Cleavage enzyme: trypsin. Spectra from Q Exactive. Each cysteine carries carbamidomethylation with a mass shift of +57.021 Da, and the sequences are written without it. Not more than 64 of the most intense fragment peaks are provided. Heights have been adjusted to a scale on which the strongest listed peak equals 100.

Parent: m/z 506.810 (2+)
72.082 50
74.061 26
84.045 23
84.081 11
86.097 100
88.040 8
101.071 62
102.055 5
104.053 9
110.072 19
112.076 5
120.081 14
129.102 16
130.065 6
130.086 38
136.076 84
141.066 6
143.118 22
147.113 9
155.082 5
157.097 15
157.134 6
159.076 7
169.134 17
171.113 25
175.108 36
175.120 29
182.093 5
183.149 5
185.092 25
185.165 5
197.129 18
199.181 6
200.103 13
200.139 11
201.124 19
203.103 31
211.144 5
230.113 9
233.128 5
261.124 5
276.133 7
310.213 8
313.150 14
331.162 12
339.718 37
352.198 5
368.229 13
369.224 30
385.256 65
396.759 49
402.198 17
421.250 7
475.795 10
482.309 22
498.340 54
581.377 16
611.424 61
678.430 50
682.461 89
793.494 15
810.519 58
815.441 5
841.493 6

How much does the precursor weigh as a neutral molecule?
From (m/z − 1.00728) × 2 we get 1011.605 Da.

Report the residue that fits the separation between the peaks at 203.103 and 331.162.
Delta = 128.059; match: glutamine (Q) (residue mass 128.059).

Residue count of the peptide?
Number of residues: 9.

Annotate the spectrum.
{"175.120": "y1 +R", "385.256": "y3 +PL", "498.340": "y4 +L", "611.424": "y5 +I", "682.461": "y6 +A", "810.519": "y7 +Q", "203.103": "b2 +TT", "331.162": "b3 +Q", "402.198": "b4 +A", "368.229": "y3-NH3", "793.494": "y7-NH3", "185.092": "b2-H2O", "313.150": "b3-H2O", "74.061": "a1", "175.108": "a2", "183.149": "int. LP-CO", "200.103": "int. QA", "211.144": "int. LP", "230.113": "int. TQ", "84.045": "Imm-Q-NH3", "86.097": "Imm-L/I", "101.071": "Imm-Q"}

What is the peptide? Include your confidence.
1) TTQAILPLR - confident, 99%